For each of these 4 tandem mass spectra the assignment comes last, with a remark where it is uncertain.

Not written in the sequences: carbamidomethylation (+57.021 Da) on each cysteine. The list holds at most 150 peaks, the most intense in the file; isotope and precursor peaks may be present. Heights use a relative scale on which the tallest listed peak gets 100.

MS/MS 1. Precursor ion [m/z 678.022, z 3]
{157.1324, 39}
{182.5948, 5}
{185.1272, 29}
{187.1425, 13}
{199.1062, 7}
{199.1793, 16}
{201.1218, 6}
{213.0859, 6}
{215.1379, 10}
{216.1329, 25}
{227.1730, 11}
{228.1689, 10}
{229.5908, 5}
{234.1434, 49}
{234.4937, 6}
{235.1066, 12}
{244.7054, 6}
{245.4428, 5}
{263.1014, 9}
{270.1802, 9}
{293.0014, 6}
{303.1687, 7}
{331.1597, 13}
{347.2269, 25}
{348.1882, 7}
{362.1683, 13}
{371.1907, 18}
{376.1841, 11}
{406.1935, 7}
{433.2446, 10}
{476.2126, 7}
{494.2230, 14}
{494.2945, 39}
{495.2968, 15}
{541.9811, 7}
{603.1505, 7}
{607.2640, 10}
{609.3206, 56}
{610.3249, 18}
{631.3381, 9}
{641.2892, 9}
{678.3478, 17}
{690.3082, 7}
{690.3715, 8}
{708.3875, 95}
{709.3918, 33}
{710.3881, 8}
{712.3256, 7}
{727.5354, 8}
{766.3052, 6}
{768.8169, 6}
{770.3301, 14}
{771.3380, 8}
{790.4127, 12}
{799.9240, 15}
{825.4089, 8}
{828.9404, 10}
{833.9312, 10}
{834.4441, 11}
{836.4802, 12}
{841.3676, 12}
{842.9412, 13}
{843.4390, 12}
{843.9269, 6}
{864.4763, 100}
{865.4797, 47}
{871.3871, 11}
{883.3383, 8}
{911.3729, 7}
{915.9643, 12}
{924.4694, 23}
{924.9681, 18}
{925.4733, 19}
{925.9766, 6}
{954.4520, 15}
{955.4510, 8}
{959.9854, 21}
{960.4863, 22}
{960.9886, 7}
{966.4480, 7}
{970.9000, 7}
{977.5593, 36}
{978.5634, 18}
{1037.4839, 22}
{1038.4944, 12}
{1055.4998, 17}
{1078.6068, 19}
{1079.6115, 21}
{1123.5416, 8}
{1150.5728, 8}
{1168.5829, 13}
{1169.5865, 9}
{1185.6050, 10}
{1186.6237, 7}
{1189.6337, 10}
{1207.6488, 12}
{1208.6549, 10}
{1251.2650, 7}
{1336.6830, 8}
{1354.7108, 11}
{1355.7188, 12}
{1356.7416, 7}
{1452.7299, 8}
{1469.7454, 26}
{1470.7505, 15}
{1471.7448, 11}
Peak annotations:
a2: 157.13
b2: 185.13
internal TL-CO: 187.14
internal LS: 201.12
internal TL: 215.14
y2-H2O: 216.13
y2: 234.14
internal AY: 235.11
internal DF: 263.10
internal LK(fo): 270.18
b6-NH3^2: 331.16
y3: 347.23
b3: 348.19
internal VDF: 362.17
internal K(fo)VD: 371.19
internal DFL: 376.18
internal YSKD: 494.22
y4: 494.29
y4 iso1: 495.30
y5: 609.32
y5 iso1: 610.32
y6-H2O: 690.37
y6: 708.39
y6 iso1: 709.39
y13-H2O^2: 790.41
b7: 825.41
y14-H2O^2: 833.93
y14^2: 842.94
y14^2 iso1: 843.44
y7: 864.48
y7 iso1: 865.48
y15-NH3^2: 915.96
y15^2: 924.47
y15^2 iso1: 924.97
y15^2 iso2: 925.47
y15^2 iso3: 925.98
b8: 954.45
b8 iso1: 955.45
y16^2: 959.99
y16^2 iso1: 960.49
y16^2 iso2: 960.99
y8: 977.56
y8 iso1: 978.56
b9-H2O: 1037.48
b9-H2O iso1: 1038.49
b9: 1055.50
y9: 1078.61
y9 iso1: 1079.61
b10-H2O: 1150.57
b10: 1168.58
b10 iso1: 1169.59
y10-H2O: 1189.63
y10: 1207.65
y10 iso1: 1208.65
y11: 1354.71
y11 iso1: 1355.72
y12: 1469.75
y12 iso1: 1470.75
y12 iso2: 1471.74
Putative peptide: IAYSKDFETLK(fo)VDFLSK
How sure: 0.90
Other candidates: none
Modified residues: formylation on K11 | Cleavages seen: 14 of 16 | Source protein: Glutathione S-transferase class-mu 26 kDa isozyme (P08515)

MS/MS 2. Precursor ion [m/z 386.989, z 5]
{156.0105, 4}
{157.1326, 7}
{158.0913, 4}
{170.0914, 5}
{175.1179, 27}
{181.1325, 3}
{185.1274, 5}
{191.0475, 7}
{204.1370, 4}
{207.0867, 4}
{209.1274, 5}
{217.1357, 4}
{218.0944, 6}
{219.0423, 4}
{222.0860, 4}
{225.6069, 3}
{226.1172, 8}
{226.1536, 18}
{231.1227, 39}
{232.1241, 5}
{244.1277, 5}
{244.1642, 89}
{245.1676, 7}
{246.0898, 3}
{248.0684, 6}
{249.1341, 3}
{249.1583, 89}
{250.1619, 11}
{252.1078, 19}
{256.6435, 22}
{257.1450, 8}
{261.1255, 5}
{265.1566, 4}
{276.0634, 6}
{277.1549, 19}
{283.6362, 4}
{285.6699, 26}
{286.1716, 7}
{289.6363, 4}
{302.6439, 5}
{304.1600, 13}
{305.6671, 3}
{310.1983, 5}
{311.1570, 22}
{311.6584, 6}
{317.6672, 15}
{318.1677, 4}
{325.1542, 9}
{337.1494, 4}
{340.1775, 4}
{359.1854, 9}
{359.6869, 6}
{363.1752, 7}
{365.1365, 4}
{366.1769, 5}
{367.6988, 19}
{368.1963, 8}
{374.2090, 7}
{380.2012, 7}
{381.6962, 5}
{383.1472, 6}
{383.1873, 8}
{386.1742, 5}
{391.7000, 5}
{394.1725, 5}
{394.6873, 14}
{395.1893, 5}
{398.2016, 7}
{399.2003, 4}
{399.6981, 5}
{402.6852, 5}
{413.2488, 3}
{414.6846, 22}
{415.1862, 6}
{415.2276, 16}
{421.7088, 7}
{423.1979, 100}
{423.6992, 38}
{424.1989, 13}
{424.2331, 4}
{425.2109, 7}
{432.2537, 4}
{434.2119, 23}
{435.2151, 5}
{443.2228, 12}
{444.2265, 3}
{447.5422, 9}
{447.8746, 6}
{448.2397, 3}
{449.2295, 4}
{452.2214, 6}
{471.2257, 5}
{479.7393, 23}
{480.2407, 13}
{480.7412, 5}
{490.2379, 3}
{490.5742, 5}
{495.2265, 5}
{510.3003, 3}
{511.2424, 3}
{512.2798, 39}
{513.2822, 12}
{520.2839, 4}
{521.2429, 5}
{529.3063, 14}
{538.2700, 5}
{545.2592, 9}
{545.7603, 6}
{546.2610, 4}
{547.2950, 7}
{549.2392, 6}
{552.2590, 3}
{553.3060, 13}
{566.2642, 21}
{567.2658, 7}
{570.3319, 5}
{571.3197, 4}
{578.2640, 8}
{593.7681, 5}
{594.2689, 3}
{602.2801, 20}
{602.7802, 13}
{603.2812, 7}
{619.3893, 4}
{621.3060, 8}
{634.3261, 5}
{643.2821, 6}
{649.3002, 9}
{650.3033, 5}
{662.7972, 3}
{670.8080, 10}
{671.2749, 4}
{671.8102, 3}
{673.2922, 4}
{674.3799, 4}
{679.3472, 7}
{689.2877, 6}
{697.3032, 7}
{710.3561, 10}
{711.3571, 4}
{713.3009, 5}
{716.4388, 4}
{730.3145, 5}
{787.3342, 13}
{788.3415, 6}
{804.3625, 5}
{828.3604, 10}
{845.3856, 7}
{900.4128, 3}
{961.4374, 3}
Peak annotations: none made
Putative peptide: unidentified

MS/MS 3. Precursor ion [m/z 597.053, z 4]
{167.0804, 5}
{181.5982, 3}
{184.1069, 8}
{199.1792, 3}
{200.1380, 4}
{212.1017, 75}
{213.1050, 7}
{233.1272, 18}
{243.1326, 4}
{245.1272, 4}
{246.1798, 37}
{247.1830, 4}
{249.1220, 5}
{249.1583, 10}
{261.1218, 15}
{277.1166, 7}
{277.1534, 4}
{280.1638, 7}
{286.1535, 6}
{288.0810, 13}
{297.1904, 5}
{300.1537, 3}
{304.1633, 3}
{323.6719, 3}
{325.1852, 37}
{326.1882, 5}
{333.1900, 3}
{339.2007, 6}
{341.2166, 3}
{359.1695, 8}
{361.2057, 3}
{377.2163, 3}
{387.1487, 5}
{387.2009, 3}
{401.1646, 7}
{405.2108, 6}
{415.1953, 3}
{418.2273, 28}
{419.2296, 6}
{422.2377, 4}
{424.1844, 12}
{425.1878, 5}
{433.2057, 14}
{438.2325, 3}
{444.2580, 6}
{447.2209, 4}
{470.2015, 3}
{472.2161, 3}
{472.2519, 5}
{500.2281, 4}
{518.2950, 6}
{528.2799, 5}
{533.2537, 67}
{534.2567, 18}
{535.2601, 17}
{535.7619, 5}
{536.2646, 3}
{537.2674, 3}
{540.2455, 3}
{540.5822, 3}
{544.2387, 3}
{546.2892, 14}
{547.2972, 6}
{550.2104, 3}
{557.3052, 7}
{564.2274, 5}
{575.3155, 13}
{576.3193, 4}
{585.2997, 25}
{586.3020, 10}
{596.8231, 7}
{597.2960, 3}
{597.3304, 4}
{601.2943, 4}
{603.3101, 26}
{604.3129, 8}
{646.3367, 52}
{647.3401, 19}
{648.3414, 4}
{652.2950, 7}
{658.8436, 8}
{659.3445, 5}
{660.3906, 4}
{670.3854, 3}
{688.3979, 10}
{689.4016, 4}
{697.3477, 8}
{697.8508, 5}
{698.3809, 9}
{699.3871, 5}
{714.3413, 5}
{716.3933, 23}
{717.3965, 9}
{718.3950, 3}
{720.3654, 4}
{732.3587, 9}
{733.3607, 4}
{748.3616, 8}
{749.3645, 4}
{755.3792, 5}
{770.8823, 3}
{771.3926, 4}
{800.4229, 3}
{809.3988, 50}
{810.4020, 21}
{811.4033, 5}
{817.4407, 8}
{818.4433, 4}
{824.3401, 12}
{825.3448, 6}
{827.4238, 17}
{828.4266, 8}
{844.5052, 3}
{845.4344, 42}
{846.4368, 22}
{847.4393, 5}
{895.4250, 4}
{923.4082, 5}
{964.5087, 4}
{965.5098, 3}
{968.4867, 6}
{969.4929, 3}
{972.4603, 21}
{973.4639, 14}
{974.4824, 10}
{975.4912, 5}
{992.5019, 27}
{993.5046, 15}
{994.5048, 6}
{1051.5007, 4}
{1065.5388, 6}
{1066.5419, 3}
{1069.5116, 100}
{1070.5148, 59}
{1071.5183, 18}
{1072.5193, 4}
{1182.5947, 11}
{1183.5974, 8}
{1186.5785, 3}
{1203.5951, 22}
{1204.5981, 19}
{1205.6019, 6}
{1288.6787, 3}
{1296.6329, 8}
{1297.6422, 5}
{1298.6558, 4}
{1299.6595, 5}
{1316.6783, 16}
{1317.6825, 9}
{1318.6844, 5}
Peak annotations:
internal PN-CO: 184.11
internal PN: 212.10
internal PN iso1: 213.11
internal PY-CO: 233.13
internal EL: 243.13
internal FP: 245.13
y2: 246.18
y2 iso1: 247.18
internal FE-CO: 249.12
internal YI-CO: 249.16
internal PY: 261.12
internal FE: 277.12
internal YI: 277.15
b2-H2O: 286.15
internal DGD: 288.08
internal ELG: 300.15
b2: 304.16
y6^2: 323.67
internal PNL: 325.19
internal PNL iso1: 326.19
internal FPN: 359.17
y3: 361.21
internal DGDV: 387.15
internal IDGD: 401.16
b3-H2O: 415.20
y4: 418.23
y4 iso1: 419.23
internal PNLP: 422.24
internal PYY: 424.18
internal PYY iso1: 425.19
b3: 433.21
internal FELG: 447.22
internal FPNL: 472.25
a4: 518.30
b4-H2O: 528.28
y5: 533.25
y5 iso1: 534.26
internal LPYY: 537.27
b4: 546.29
b4 iso1: 547.30
a5: 575.32
a5 iso1: 576.32
b5-H2O: 585.30
b5-H2O iso1: 586.30
b5: 603.31
b5 iso1: 604.31
y6: 646.34
y6 iso1: 647.34
y6 iso2: 648.34
internal PYYID: 652.30
b11^2: 658.84
b11^2 iso1: 659.34
a6: 688.40
a6 iso1: 689.40
y12^2: 697.35
y12^2 iso1: 697.85
b6-H2O: 698.38
b6-H2O iso1: 699.39
b6: 716.39
b6 iso1: 717.40
b6 iso2: 718.40
internal PNLPYY: 748.36
internal PNLPYY iso1: 749.36
y13^2: 770.88
y7: 809.40
y7 iso1: 810.40
y7 iso2: 811.40
a7: 817.44
a7 iso1: 818.44
b7-H2O: 827.42
b7-H2O iso1: 828.43
b7: 845.43
b7 iso1: 846.44
b7 iso2: 847.44
a8: 964.51
a8 iso1: 965.51
y17-NH3^2: 968.49
y8: 972.46
y8 iso1: 973.46
b8: 992.50
b8 iso1: 993.50
b8 iso2: 994.50
y9-H2O: 1051.50
y9: 1069.51
y9 iso1: 1070.51
y9 iso2: 1071.52
y9 iso3: 1072.52
y10: 1182.59
y10 iso1: 1183.60
b10-NH3: 1186.58
b10: 1203.60
b10 iso1: 1204.60
b10 iso2: 1205.60
a11: 1288.68
y11: 1296.63
y11 iso1: 1297.64
y11 iso2: 1298.66
b11-NH3: 1299.66
b11: 1316.68
b11 iso1: 1317.68
b11 iso2: 1318.68
Putative peptide: (fo)-KFELGLEFPNLPYYIDGDVK
How sure: 0.85
Other candidates: none
Modified residues: formylation on the N-terminus | Cleavages seen: 17 of 19 | Source protein: Glutathione S-transferase class-mu 26 kDa isozyme (P08515)

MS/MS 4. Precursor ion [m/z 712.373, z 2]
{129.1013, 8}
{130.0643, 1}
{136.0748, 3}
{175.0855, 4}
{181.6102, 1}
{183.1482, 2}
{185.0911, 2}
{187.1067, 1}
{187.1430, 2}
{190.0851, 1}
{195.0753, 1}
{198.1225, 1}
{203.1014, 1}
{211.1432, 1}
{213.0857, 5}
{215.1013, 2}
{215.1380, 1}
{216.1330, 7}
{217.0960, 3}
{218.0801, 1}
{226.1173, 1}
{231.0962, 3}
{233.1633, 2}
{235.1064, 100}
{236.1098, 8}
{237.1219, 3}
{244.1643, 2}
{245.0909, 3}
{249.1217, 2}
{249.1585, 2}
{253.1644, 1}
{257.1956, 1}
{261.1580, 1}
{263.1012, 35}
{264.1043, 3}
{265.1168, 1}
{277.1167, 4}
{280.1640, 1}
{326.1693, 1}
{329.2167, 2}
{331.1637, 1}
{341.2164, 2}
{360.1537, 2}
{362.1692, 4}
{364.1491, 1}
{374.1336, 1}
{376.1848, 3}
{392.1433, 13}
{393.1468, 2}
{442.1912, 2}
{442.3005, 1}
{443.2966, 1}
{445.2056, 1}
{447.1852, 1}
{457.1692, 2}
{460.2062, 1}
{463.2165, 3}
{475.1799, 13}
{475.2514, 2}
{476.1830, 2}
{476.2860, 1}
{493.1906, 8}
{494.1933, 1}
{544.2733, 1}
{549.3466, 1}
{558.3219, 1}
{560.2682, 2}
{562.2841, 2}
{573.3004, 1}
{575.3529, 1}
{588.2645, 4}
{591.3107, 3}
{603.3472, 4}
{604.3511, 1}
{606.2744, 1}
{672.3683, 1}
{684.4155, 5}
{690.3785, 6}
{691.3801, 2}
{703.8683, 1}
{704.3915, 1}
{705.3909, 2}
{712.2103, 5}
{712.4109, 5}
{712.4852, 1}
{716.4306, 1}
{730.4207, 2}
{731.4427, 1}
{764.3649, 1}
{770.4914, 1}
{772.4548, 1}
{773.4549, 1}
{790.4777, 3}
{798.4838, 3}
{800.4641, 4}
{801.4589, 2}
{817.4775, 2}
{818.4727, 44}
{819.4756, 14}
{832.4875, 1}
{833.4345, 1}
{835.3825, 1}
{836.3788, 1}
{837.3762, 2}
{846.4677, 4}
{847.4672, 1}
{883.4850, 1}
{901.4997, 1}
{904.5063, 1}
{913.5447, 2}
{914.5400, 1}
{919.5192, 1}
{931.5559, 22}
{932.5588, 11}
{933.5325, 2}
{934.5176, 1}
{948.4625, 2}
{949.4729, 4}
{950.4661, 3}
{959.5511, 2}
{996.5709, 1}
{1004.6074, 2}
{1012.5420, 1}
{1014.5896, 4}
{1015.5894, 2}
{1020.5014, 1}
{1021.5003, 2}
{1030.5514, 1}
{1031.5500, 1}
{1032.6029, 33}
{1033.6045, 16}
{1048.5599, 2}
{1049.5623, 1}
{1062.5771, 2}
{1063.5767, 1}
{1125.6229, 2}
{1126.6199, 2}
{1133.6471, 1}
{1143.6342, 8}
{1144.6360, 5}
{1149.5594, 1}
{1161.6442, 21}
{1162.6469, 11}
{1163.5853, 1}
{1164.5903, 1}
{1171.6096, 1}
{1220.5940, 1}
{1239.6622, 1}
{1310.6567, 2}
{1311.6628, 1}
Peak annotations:
y1-H2O: 129.10
internal VD-CO: 187.11
internal TL-CO: 187.14
y2-H2O: 198.12
internal ET-CO: 203.10
internal ET-H2O: 213.09
internal VD: 215.10
internal TL: 215.14
y2: 216.13
internal ET: 231.10
internal FL-CO: 233.16
a2: 235.11
a2 iso1: 236.11
b2-H2O: 245.09
internal FE-CO: 249.12
internal FL: 261.16
b2: 263.10
b2 iso1: 264.10
internal FE: 277.12
y3: 329.22
internal VDF: 362.17
a3: 364.15
b3-H2O: 374.13
internal DFL: 376.18
b3: 392.14
b3 iso1: 393.15
internal TLKV: 442.30
internal DFLS(-h2o): 445.21
b4-H2O: 475.18
internal VDFL: 475.25
b4-H2O iso1: 476.18
y4: 476.29
b4: 493.19
b4 iso1: 494.19
y5-H2O: 573.30
b5-H2O: 588.26
y5: 591.31
b5: 606.27
y6-H2O: 672.37
y6: 690.38
y6 iso1: 691.38
y7-H2O: 800.46
y7: 818.47
y7 iso1: 819.48
b7: 833.43
y8-H2O: 913.54
y8-H2O iso1: 914.54
y8: 931.56
y8 iso1: 932.56
b8: 948.46
y9-H2O: 1014.59
y9-H2O iso1: 1015.59
y9: 1032.60
y9 iso1: 1033.60
y10-H2O: 1143.63
y10-H2O iso1: 1144.64
y10: 1161.64
y10 iso1: 1162.65
Putative peptide: DFETLKVDFLS(-h2o)K
How sure: 0.90
Other candidates: none
Modified residues: dehydration on S11 | Cleavages seen: 9 of 11 | Source protein: Glutathione S-transferase class-mu 26 kDa isozyme (P08515)

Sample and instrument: Species: Mus musculus. The study asks how the Rac-GEF Tiam1 controls neutrophil adhesion, migration and effector responses. Proteins binding nucleotide-free GST-Rac1-G15A were pulled down from fMLP-stimulated wild type and Tiam1 knockout mouse neutrophils and identified by mass spectrometry. Peptides were generated by digestion with trypsin. Setup: Orbitrap Fusion Lumos, HCD.